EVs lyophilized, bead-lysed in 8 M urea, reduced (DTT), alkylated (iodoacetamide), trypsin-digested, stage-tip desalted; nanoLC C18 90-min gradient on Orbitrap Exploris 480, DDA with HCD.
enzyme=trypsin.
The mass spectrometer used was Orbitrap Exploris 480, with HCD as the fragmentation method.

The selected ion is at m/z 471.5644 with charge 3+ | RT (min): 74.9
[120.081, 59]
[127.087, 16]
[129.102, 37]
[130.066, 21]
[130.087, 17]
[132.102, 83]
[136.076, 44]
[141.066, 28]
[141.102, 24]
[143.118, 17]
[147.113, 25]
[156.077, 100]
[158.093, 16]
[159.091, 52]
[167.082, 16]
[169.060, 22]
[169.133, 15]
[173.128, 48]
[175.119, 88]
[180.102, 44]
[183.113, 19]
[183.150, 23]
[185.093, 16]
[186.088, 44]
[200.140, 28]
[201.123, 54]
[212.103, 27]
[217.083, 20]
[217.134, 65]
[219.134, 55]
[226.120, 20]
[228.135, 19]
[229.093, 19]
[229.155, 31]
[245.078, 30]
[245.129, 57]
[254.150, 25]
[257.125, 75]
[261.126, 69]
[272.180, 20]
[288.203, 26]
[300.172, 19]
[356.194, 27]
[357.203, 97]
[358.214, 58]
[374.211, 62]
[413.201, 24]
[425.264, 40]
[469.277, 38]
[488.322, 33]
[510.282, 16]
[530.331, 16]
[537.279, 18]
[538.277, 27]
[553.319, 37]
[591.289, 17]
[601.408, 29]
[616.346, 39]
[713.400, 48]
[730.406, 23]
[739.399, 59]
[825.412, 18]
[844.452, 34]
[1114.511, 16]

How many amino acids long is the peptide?
11 residues in total.

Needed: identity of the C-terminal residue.
R = arginine.

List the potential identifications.
ANIDEMWQHLR
Match confidence: 0.99

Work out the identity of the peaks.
[(158.093, "a2"), (159.091, "Imm-W"), (169.060, "b2-NH3"), (175.119, "y1"), (186.088, "b2"), (288.203, "y2"), (425.264, "y3"), (553.319, "y4"), (739.399, "y5"), (1114.511, "y8")]

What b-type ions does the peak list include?
b2.

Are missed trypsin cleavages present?
Missed sites: 0.

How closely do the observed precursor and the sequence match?
The expected m/z is 471.5628, making the error +3.3 ppm.

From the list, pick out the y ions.
y1, y2, y3, y4, y5 and y8.